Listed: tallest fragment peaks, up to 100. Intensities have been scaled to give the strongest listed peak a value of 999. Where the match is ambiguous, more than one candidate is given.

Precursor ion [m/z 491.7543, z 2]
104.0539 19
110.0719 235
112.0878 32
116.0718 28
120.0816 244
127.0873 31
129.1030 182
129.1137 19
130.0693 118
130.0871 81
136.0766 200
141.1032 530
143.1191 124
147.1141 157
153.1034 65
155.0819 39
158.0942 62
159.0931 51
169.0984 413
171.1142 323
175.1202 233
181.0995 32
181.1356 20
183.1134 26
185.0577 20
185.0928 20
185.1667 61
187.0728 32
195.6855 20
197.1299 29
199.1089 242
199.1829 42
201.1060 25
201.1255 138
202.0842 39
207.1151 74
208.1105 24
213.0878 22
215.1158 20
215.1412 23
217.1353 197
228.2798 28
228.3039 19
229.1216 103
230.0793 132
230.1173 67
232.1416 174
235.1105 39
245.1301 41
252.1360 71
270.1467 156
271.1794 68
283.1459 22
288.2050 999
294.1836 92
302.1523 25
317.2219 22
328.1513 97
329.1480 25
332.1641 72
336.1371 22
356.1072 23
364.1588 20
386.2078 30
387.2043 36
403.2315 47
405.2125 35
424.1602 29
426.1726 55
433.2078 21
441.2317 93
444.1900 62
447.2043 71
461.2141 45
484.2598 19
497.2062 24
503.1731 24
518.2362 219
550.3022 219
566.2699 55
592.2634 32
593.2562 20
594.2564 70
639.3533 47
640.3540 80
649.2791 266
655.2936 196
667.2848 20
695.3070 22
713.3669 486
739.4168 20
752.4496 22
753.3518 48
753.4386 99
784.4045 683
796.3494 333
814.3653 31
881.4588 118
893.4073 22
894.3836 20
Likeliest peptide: TPAYFDLR
Conf.: 0.99
Elemental formula: C46H67N11O13 | Calculated monoisotopic mass: 981.4920 Da | Precursor mass error: +2.1 ppm | Intensity explained: 57% | Cleavages seen: 7 of 7 | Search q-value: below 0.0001 | Source protein: Uridine 5'-monophosphate synthase (692850, Q2F642) | Neutral mass: 981.494 Da | Order not shown by the fragments: none
Matched peaks:
m/z 112.0878: immonium R-NH3
m/z 120.0816: immonium F
m/z 129.1137: immonium R
m/z 136.0766: immonium Y
m/z 141.1032: int. PA-CO
m/z 158.0942: y1-NH3
m/z 169.0984: int. PA
m/z 171.1142: a2
m/z 175.1202: y1
m/z 181.0995: b2-H2O
m/z 199.1089: b2
m/z 201.1255: int. DL-CO
m/z 207.1151: int. AY-CO
m/z 229.1216: int. DL
m/z 235.1105: int. AY
m/z 252.1360: b3-H2O
m/z 270.1467: b3
m/z 271.1794: y2-NH3
m/z 288.2050: y2
m/z 332.1641: int. PAY
m/z 386.2078: y3-NH3
m/z 403.2315: y3
m/z 433.2078: b4
m/z 441.2317: y7^2
m/z 497.2062: int. AYFD
m/z 550.3022: y4
m/z 594.2564: int. PAYFD
m/z 695.3070: b6
m/z 713.3669: y5
m/z 784.4045: y6
m/z 881.4588: y7

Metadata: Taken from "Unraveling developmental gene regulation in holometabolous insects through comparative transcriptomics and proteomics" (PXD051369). The sample was prepared from Bombyx mori. Sample details: material: whole animal; time: egg, freshly laid (white); stage: egg. The digestion used trypsin. Which instrument and fragmentation? Orbitrap Exploris 480 and HCD.